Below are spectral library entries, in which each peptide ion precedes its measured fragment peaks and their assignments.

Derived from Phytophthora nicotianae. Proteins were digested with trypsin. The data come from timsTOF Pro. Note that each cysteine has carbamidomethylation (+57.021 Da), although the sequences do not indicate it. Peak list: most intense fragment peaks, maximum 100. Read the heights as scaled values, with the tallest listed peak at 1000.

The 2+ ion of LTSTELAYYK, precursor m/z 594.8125
215.146   26
279.093   13
279.829   15
300.123   21
302.149   15
310.180   14 = y2
320.156   14
360.210   20
387.183   27
397.211   14
408.176   12
415.223   22 = internal TELA
437.178   17
439.210   30
459.265   63
466.228   16
473.238   59 = y3
485.262   17
487.736   48 = y8 2+
496.249   27
499.261   29
508.219   28
516.290   251
526.226   59
538.265   37 = y9 2+
543.257   24
544.278   128 = y4
567.312   13
573.817   28
576.292   17
602.320   31
628.326   35
629.287   14
639.258   14
648.355   27
657.262   64
657.364   213 = y5
662.372   13
665.318   26
679.355   306
689.334   17
693.362   52
698.377   13 = b7-H2O
716.374   19 = b7
730.326   24
738.399   16
741.367   28
748.374   44
754.302   24
766.385   399
772.295   216
774.338   20
776.400   39
783.397   13
786.408   260 = y6
801.374   14
828.376   21
829.340   51
840.397   120
843.434   17
845.357   62
855.335   176
870.485   20
871.488   54
873.345   208
882.420   19
887.454   367 = y7
894.464   33
907.445   37
912.430   39
913.452   72
914.012   15
917.499   13
921.440   21
931.356   34
938.463   121
944.486   14
956.475   105 = y8-H2O
958.504   42
971.435   214
974.485   1000 = y8
975.638   15
976.282   12
980.447   33
1014.507   28
1020.423   74
1039.508   120
1040.534   42
1058.528   33
1063.425   46
1075.535   457 = y9
1079.453   15
1085.508   25
1089.431   56
1107.432   83
1129.540   26
1152.598   147
1169.589   113
1174.521   20
1189.605   181
Reliability: secure, 99%

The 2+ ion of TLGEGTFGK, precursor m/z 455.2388
187.148   21 = a2
235.115   12
258.014   13
309.174   10
343.178   10
352.164   29
358.157   22
367.125   11
367.228   11
421.257   17
425.219   11
434.671   16
446.255   23
452.250   15 = y4
501.248   24
509.276   101 = y5
514.272   36
519.239   11
531.289   28
548.264   12
555.317   10
556.824   11
574.230   12
575.288   57
584.422   11
592.330   23
598.366   14
606.261   17
613.263   13
615.828   11
620.304   43 = y6-H2O
626.215   19
629.330   17
632.359   11
633.280   23
638.327   63 = y6
642.320   41
672.838   15
677.333   16 = y7-H2O
695.337   1000 = y7
698.264   18
700.364   103
721.364   71
724.378   16
733.283   12
738.369   20
743.375   23
761.364   22
776.461   10
796.363   17
808.424   185 = y8
813.457   32
815.385   11
892.450   35
907.516   10
910.442   61
925.384   17
985.366   13
1011.439   11
1394.120   21
Reliability: secure, 99%